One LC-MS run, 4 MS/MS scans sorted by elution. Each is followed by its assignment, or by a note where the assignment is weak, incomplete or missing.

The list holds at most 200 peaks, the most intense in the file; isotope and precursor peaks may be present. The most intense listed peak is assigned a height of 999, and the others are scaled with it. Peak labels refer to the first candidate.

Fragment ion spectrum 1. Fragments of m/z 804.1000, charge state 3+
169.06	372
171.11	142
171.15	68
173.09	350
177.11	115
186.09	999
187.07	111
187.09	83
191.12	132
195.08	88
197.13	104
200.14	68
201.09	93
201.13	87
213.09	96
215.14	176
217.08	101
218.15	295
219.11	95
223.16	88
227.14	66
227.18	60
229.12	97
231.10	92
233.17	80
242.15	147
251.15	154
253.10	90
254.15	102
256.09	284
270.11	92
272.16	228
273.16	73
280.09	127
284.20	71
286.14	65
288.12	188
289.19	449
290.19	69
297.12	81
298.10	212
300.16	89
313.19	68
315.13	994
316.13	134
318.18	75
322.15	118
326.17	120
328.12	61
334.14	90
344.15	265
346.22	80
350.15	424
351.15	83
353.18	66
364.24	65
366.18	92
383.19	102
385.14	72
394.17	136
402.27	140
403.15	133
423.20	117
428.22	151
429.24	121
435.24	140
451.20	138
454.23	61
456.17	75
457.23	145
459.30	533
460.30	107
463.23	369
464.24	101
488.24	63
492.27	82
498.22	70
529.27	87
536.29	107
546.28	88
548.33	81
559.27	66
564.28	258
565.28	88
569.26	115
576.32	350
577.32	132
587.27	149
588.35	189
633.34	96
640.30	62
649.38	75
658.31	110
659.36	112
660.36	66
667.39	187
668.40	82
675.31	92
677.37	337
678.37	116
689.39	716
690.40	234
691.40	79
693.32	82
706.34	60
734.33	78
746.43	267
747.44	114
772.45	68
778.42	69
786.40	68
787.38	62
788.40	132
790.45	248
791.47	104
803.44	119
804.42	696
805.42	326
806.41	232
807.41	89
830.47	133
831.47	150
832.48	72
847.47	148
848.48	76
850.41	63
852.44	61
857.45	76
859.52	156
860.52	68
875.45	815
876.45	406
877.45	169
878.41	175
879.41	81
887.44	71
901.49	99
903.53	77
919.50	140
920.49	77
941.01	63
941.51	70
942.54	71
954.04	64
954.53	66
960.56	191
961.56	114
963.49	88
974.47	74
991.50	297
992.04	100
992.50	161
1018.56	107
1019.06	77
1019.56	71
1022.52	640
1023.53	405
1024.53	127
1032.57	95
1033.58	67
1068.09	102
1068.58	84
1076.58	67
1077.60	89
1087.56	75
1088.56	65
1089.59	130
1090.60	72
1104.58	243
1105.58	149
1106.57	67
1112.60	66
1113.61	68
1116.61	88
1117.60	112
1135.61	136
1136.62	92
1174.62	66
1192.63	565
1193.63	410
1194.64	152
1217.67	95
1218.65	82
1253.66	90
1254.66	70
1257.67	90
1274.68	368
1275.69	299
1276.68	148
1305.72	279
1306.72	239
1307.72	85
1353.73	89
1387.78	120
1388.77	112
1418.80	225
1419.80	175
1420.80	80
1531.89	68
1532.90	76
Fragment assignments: y(2) at 218.15, y(3) at 289.19, y(4) at 402.27, y(5) at 459.30, y(6) at 588.35, y(7) at 689.39, y(9) at 875.45, y(10) at 1022.52, y(11) at 1135.61, y(12) at 1192.63, y(13) at 1305.72, y(14) at 1418.80, y(15) at 1531.89, y(18)++ at 941.01, y(21)++ at 1112.60, b(2) at 186.09, b(3) at 315.13, b(4) at 428.22, b(5) at 529.27, b(8) at 878.41, b(9) at 991.50, b(10) at 1104.58, b(11) at 1217.67, b(12) at 1274.68, b(13) at 1387.78, y(2)-H2O at 200.14, y(2)-NH3 at 201.13, y(3)-NH3 at 272.16, y(8)-H2O at 786.40, y(8)-NH3 at 787.38, y(9)-H2O at 857.45, y(11)-H2O at 1117.60, y(12)-H2O at 1174.62, b(2)-NH3 at 169.06, b(3)-H2O at 297.12, b(3)-NH3 at 298.10, b(9)-NH3 at 974.47, b(12)-NH3 at 1257.67, b(16)-NH3++ at 852.44, a(8) at 850.41, a(9) at 963.49, a(10) at 1076.58, int. LG at 171.11, int. AE-CO at 173.09, int. AD at 187.07, int. FA-CO at 191.12, int. IT-H2O at 197.13, int. AE at 201.09, int. PD at 213.09, int. IT at 215.14, int. DT at 217.08, int. FA at 219.11, int. HL-CO at 223.16, int. LL at 227.18, int. TE at 231.10, int. GLA at 242.15, int. HL at 251.15, int. DH at 253.10, int. ADT-H2O at 270.11, int. LLG at 284.20, int. ADT at 288.12, int. EGL at 300.16, int. GLAA at 313.19, int. GLF at 318.18, int. FAD at 334.14, int. PDH at 350.15, int. HLL at 364.24, int. DHL at 366.18, int. DTEG at 403.15, int. TPDH at 451.20, int. PDHL at 463.23, int. PDHLL at 576.32, b(2) isotope at 187.09, y(3)-NH3 isotope at 273.16, y(3) isotope at 290.19, b(3) isotope at 316.13, int. PDH isotope at 351.15, y(5) isotope at 460.30, int. PDHL isotope at 464.24, int. PDHLL isotope at 577.32, y(7) isotope at 690.40, y(7) 2nd isotope at 691.40, y(9) isotope at 876.45, y(9) 2nd isotope at 877.45, b(8) isotope at 879.41, y(18)++ isotope at 941.51, b(9) isotope at 992.50, y(10) isotope at 1023.53, y(10) 2nd isotope at 1024.53, y(11) isotope at 1136.62, y(12) isotope at 1193.63, y(12) 2nd isotope at 1194.64, b(12) isotope at 1275.69, b(12) 2nd isotope at 1276.68, y(13) isotope at 1306.72, y(13) 2nd isotope at 1307.72, y(14) isotope at 1419.80, y(14) 2nd isotope at 1420.80, y(15) isotope at 1532.90
Suggested sequence: NAEITPDHLLLGLFADTEGLAAK selected as M+1
Conf.: 0.99

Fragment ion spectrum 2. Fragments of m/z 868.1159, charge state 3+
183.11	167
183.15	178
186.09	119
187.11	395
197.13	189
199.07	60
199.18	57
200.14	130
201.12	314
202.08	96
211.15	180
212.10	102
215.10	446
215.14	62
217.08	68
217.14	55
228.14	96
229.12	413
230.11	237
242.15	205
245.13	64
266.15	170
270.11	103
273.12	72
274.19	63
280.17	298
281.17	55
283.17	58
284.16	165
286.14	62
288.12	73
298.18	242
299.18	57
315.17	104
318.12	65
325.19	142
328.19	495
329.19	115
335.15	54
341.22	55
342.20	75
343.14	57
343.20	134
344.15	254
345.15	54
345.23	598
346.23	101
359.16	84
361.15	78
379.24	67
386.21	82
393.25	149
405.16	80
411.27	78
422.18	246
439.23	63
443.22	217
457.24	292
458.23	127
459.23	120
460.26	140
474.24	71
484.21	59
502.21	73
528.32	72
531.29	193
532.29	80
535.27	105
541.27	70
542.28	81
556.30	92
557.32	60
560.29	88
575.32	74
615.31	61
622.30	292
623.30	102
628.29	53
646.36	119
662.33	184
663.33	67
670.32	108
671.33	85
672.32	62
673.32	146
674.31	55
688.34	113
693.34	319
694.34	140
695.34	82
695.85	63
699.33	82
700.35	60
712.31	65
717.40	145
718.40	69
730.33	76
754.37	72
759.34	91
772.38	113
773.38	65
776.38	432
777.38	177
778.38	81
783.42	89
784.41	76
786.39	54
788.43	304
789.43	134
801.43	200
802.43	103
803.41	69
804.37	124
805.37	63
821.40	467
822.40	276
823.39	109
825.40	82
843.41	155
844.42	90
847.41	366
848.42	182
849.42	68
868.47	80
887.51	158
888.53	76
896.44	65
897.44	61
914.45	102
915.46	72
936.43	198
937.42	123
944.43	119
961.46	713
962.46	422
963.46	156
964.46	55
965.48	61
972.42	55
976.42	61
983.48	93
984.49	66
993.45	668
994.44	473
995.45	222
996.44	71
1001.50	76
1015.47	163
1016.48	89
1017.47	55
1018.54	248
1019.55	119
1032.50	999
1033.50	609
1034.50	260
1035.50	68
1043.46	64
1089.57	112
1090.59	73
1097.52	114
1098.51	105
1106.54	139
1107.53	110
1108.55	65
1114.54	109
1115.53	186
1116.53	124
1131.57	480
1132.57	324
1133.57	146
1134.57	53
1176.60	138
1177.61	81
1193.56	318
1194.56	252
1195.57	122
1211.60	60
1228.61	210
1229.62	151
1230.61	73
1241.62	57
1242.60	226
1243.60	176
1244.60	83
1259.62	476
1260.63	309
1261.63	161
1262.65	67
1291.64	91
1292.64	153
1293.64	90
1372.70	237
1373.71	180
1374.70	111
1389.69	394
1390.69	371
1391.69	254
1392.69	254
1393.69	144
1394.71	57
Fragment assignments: y(2) at 274.19, y(3) at 345.23, y(4) at 460.26, y(5) at 531.29, y(5)++ at 266.15, y(6) at 662.33, y(7) at 776.38, y(8) at 847.41, y(9) at 961.46, y(10) at 1032.50, y(11) at 1131.57, y(12) at 1259.62, y(13) at 1372.70, b(2) at 229.12, b(3) at 342.20, b(4) at 457.24, b(5) at 556.30, b(6) at 671.33, b(7) at 772.38, b(8) at 843.41, b(9) at 914.45, b(11) at 1115.53, b(12) at 1228.61, y(7)-NH3 at 759.34, y(9)-NH3 at 944.43, y(10)-NH3 at 1015.47, y(11)-NH3 at 1114.54, y(12)-H2O at 1241.62, y(12)-NH3 at 1242.60, b(4)-H2O at 439.23, b(7)-H2O at 754.37, b(8)-H2O at 825.40, b(9)-H2O at 896.44, b(10)-H2O at 983.48, b(11)-H2O at 1097.52, b(11)-NH3 at 1098.51, a(2) at 201.12, int. AN at 186.09, int. DV-CO at 187.11, int. DT-H2O at 199.07, int. NI-CO at 200.14, int. SN at 202.08, int. AAS-H2O at 212.10, int. DV at 215.10, int. DT at 217.08, int. NI at 228.14, int. AAS at 230.11, int. IQ at 242.15, int. DTA-H2O at 270.11, int. ASN at 273.12, int. DAV at 286.14, int. DTA at 288.12, int. SNI at 315.17, int. LDV at 328.19, int. NII at 341.22, int. DLD at 344.15, int. DTAA at 359.16, int. ASNI at 386.21, int. DLDV at 443.22, int. LDV isotope at 329.19, int. DLD isotope at 345.15, y(3) isotope at 346.23, y(5) isotope at 532.29, y(6) isotope at 663.33, b(7) isotope at 773.38, y(7) isotope at 777.38, y(7) 2nd isotope at 778.38, b(8) isotope at 844.42, y(8) isotope at 848.42, y(8) 2nd isotope at 849.42, b(9)-H2O isotope at 897.44, b(9) isotope at 915.46, y(9) isotope at 962.46, y(9) 2nd isotope at 963.46, y(9) 3rd isotope at 964.46, b(10)-H2O isotope at 984.49, y(10)-NH3 isotope at 1016.48, y(10)-NH3 2nd isotope at 1017.47, y(10) isotope at 1033.50, y(10) 2nd isotope at 1034.50, y(10) 3rd isotope at 1035.50, b(11) isotope at 1116.53, y(11) isotope at 1132.57, y(11) 2nd isotope at 1133.57, y(11) 3rd isotope at 1134.57, b(12) isotope at 1229.62, b(12) 2nd isotope at 1230.61, y(12)-NH3 isotope at 1243.60, y(12)-NH3 2nd isotope at 1244.60, y(12) isotope at 1260.63, y(12) 2nd isotope at 1261.63, y(13) isotope at 1373.71
Suggested sequence: LDLDVDTAASNIIQVANANMADAVR selected as M+2
Conf.: 0.99

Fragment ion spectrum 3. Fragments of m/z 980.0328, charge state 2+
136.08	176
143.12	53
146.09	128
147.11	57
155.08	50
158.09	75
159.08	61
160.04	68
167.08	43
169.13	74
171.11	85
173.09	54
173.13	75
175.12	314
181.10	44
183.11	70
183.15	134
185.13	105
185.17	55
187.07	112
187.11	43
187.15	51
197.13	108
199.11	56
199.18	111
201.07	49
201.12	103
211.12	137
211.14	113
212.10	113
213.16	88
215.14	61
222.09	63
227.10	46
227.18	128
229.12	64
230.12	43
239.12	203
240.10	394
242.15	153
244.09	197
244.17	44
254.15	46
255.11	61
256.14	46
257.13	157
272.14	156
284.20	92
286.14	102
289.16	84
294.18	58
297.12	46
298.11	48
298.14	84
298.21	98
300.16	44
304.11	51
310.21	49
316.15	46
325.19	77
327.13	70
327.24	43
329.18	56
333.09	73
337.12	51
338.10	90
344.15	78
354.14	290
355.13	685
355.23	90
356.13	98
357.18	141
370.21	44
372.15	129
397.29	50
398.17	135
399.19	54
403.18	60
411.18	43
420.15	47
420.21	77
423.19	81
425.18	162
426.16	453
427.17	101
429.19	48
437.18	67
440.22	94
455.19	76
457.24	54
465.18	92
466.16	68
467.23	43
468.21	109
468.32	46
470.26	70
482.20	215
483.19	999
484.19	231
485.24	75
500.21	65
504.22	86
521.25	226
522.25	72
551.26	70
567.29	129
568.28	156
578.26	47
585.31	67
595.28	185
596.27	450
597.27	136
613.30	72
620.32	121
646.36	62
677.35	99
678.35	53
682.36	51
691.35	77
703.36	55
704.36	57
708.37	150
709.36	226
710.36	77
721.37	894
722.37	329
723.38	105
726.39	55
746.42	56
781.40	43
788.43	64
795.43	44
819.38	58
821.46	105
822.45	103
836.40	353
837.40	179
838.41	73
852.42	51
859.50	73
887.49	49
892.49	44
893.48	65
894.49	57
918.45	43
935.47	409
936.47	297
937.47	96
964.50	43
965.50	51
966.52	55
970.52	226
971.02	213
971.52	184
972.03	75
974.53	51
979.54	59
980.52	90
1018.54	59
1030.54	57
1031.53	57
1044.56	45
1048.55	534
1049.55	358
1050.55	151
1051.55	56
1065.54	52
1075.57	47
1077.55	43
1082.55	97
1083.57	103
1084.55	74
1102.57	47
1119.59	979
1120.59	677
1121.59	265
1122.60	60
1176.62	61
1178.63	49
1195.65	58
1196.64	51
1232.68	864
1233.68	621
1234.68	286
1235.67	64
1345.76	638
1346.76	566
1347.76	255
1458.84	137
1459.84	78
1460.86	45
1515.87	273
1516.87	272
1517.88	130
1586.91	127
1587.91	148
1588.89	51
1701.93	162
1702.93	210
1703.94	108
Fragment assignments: y(1) at 175.12, y(2) at 289.16, y(3) at 420.21, y(4) at 521.25, y(5) at 620.32, y(6) at 721.37, y(7) at 836.40, y(8) at 935.47, y(9) at 1048.55, y(10) at 1119.59, y(11) at 1232.68, y(12) at 1345.76, y(13) at 1458.84, y(14) at 1515.87, y(15) at 1586.91, y(16) at 1701.93, b(2) at 257.13, b(3) at 372.15, b(5) at 500.21, b(6) at 613.30, b(7) at 726.39, y(1)-NH3 at 158.09, y(2)-NH3 at 272.14, y(3)-NH3 at 403.18, y(4)-NH3 at 504.22, y(6)-H2O at 703.36, y(8)-NH3 at 918.45, y(9)-H2O at 1030.54, y(9)-NH3 at 1031.53, y(10)-NH3 at 1102.57, b(2)-H2O at 239.12, b(2)-NH3 at 240.10, b(3)-H2O at 354.14, b(3)-NH3 at 355.13, b(4)-H2O at 425.18, b(4)-NH3 at 426.16, b(5)-H2O at 482.20, b(5)-NH3 at 483.19, b(6)-H2O at 595.28, b(6)-NH3 at 596.27, b(7)-H2O at 708.37, b(7)-NH3 at 709.36, b(8)-H2O at 821.46, b(9)-H2O at 892.49, b(9)-NH3 at 893.48, a(6) at 585.31, p-H2O++ at 970.52, int. GL-CO at 143.12, int. DA-CO at 159.08, int. GL at 171.11, int. TV-CO at 173.13, int. TV-H2O at 183.11, int. LA at 185.13, int. LV-CO at 185.17, int. DA at 187.07, int. LL-CO at 199.18, int. TV at 201.12, int. LV at 213.16, int. LL at 227.18, int. AGL at 242.15, int. QD at 244.09, int. GLL at 284.20, int. VDT-H2O at 298.14, int. LLA at 298.21, int. VDT at 316.15, int. AGLL at 355.23, int. DAGL at 357.18, int. GLLL at 397.29, b(3)-NH3 isotope at 356.13, b(4)-NH3 isotope at 427.17, b(5)-NH3 isotope at 484.19, y(4) isotope at 522.25, b(6)-NH3 isotope at 597.27, y(6)-H2O isotope at 704.36, b(7)-NH3 isotope at 710.36, y(6) isotope at 722.37, y(6) 2nd isotope at 723.38, y(7) isotope at 837.40, y(7) 2nd isotope at 838.41, y(8) isotope at 936.47, y(8) 2nd isotope at 937.47, p-H2O++ isotope at 971.02, p-H2O++ 2nd isotope at 971.52, p-H2O++ 3rd isotope at 972.03, y(9) isotope at 1049.55, y(9) 2nd isotope at 1050.55, y(10) isotope at 1120.59, y(10) 2nd isotope at 1121.59, y(10) 3rd isotope at 1122.60, y(11) isotope at 1233.68, y(11) 2nd isotope at 1234.68, y(12) isotope at 1346.76, y(12) 2nd isotope at 1347.76, y(13) isotope at 1459.84, y(14) isotope at 1516.87, y(14) 2nd isotope at 1517.88, y(15) isotope at 1587.91, y(16) isotope at 1702.93, y(16) 2nd isotope at 1703.94
Suggested sequence: QQDAGLLLALVDTVTMNR selected as M+1
Conf.: 0.99

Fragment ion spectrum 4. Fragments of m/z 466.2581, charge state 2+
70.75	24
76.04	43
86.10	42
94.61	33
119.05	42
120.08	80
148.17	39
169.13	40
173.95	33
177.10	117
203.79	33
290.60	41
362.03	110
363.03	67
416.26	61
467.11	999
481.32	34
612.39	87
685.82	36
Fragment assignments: no ion series assigned
Suggested sequence: none found

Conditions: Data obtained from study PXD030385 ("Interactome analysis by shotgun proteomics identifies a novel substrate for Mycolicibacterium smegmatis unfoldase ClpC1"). The biological material was derived from Mycolicibacterium smegmatis MC2 155. Experimental condition: strain: MC2155; treatment: anti-FLAG co-immunoprecipitation. Proteins were cut into peptides with trypsin. Spectra were acquired on Q Exactive.